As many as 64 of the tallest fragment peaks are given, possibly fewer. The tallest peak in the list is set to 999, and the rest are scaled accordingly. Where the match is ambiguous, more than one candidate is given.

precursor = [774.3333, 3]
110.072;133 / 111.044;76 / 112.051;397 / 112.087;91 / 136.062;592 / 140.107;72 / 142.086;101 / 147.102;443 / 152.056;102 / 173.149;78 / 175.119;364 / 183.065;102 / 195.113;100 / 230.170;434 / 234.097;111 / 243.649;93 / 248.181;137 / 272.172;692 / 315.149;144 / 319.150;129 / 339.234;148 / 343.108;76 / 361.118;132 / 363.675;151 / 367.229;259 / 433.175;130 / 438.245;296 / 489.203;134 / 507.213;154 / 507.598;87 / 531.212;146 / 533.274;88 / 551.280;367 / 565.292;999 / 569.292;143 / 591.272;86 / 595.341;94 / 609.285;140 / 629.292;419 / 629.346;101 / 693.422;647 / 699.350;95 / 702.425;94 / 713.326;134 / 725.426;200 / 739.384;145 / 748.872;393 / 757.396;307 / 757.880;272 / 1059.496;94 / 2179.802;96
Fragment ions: y1 +R = 175.119, y2 +P = 272.172, b1 +(tmt)-H = 367.229, b3 +M(ox)D = 629.292, b3++ = 315.149, b4++ +P = 363.675, y4-H3PO4 = 438.245, y5-H2O++ = 343.108, b3-CH4SO = 565.292, a1 = 339.234, Imm-H = 110.072, Imm-R-NH3 = 112.087, cleaved tag = 230.170
Potential peptides:
1. (tmt)-HM(ox)DPPPAPMQDRS(ph)PS(ph)PR 0.90
PTMs: a TMT 6/10/11-plex tag on the N-terminus, oxidation on M2, phosphorylation on S13 and phosphorylation on S15
Monoisotopic mass: 2319.9734 Da
Mass error: +2.0 ppm
Explained intensity: 38%
From protein: Microtubule-associated protein 1B (Map1b, P14873)
Position in protein: 2193-2209
Protein's organism: Mus musculus
Observed mass: 2319.978 Da
Order not fixed by the main ion series: M2-D3, P5-S15

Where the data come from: Taxon: Mus musculus. Conditions of this sample: method: TMT labelled, phosphopeptide enrichment, LC-MS/MS. Proteins were cut into peptides with trypsin. The fragments were produced by HCD.